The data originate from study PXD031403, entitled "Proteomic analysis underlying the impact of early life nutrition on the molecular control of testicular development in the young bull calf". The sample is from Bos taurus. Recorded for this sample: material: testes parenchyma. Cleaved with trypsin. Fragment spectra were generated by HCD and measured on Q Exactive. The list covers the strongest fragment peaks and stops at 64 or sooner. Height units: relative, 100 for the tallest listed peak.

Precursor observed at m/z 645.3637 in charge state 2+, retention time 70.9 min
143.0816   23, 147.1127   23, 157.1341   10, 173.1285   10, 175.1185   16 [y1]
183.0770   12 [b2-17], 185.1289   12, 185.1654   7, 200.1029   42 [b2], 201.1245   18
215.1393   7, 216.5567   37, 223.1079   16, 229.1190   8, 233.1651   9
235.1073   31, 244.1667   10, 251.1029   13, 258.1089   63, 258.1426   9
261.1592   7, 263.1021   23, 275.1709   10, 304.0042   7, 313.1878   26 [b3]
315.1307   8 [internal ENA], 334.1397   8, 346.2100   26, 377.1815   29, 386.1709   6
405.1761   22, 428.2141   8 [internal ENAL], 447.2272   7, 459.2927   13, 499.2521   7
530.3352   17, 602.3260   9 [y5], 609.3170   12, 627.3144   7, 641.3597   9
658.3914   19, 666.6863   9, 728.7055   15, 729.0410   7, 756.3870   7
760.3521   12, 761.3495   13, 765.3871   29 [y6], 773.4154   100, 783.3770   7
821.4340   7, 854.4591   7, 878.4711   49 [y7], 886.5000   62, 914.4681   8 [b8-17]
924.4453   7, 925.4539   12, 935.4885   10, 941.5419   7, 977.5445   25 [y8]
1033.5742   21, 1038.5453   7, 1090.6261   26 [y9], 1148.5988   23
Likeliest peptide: AQLVLYENALR, 0.99
Modified residues: none | Chemical formula: C58H96N16O17 | Calculated mass: 1288.7139 Da | Precursor mass error: -0.8 ppm | Share of listed intensity explained: 23% | Measured neutral mass: 1288.713 Da | Order not shown by the fragments: A1-Q2, E7-L10